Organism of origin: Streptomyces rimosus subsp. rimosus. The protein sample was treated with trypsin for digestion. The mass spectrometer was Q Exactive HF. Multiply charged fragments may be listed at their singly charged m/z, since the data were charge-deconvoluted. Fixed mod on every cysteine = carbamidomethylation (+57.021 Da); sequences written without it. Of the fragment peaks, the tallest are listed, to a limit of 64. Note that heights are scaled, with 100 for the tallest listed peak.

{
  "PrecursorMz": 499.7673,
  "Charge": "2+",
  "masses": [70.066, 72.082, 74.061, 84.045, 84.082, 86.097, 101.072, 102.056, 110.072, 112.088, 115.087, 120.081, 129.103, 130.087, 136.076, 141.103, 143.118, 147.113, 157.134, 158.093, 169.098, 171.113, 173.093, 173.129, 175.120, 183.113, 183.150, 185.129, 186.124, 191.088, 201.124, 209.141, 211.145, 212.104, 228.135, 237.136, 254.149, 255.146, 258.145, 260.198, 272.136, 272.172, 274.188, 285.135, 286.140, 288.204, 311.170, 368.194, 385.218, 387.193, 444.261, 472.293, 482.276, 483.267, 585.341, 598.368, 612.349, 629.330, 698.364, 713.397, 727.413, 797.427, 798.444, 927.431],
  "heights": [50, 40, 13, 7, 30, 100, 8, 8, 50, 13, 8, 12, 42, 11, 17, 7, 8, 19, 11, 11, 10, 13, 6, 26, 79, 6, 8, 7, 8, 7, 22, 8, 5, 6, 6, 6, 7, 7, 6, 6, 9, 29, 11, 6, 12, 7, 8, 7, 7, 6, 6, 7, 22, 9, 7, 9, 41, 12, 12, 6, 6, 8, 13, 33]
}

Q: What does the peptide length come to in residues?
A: Number of residues: 10.

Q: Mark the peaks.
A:
  175.120 y1
  444.261 y4
  258.145 y5++
  612.349 y6
  713.397 y7
  286.140 b3
  387.193 b4
  158.093 y1-NH3
  70.066 immonium P
  74.061 immonium T
  86.097 immonium L/I
  112.088 immonium R-NH3

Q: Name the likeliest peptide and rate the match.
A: DGLTPAPATR (almost certain, 99%)

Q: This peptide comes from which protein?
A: Histidine ammonia-lyase (hutH, A0ABY3YZB4), residues 457 to 466.

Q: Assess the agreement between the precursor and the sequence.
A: m/z calculated: 499.7669. Resulting error: +0.8 ppm.

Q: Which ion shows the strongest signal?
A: The ion at m/z 86.097 is immonium L/I, corresponding to the immonium ion of leucine or isoleucine.

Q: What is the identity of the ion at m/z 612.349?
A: The ion y6 gives the peak at m/z 612.349; it corresponds to the last 6 residues (PAPATR), charge 1+.